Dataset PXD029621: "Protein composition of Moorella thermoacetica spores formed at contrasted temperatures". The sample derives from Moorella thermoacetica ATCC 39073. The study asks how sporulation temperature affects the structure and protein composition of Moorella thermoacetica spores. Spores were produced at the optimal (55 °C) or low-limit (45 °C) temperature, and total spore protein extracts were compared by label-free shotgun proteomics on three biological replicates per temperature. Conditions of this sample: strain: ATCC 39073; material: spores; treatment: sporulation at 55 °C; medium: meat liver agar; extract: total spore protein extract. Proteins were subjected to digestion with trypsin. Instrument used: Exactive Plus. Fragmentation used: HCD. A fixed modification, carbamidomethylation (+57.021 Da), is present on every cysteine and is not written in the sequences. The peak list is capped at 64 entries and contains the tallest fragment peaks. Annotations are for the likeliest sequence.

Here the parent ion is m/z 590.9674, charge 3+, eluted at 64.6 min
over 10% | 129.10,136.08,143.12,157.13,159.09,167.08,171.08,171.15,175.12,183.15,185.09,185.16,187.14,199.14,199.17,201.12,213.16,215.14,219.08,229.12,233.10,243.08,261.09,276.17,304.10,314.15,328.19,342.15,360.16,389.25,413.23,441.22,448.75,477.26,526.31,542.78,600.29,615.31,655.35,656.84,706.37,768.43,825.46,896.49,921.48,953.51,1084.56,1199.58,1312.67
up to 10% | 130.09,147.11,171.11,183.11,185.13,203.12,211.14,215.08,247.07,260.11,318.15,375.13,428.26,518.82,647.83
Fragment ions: y9 at 953.51, y7 at 825.46, b2 at 261.09, a2 at 233.10, y10(2+) at 542.78, y5 at 655.35, b3-H2O at 342.15, y4 at 526.31, y9(2+) at 477.26, y1 at 175.12, y12(2+) at 656.84, y11 at 1199.58, VV-CO internal at 171.15, y11(2+) at 600.29, VL-CO internal at 185.16, y10 at 1084.56, y8 at 896.49, VLD internal at 328.19, DMG internal at 304.10, b3 at 360.16, VV internal at 199.14, y2 at 276.17, LT-CO internal at 187.14, y6 at 768.43, LD internal at 229.12, DM-CO internal at 219.08, GI-CO internal at 143.12, LD-CO internal at 201.12, VL internal at 213.16, y3 at 389.25, y8(2+) at 448.75, y13(2+) at 706.37, b2-H2O at 243.08, b4-H2O at 441.22, y12 at 1312.67, LT internal at 215.14, DM internal at 247.07, DMGA internal at 375.13, y12-H2O(2+) at 647.83, GI internal at 171.11, MGA internal at 260.11
ID: EMVVLDMGAGIEHLTR
Assignment confidence: secure, 99%
Mods: none; Elemental formula: C75H127N21O24S2; Precursor error: -0.0 ppm; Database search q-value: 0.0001; Order not shown by the fragments: E1-M2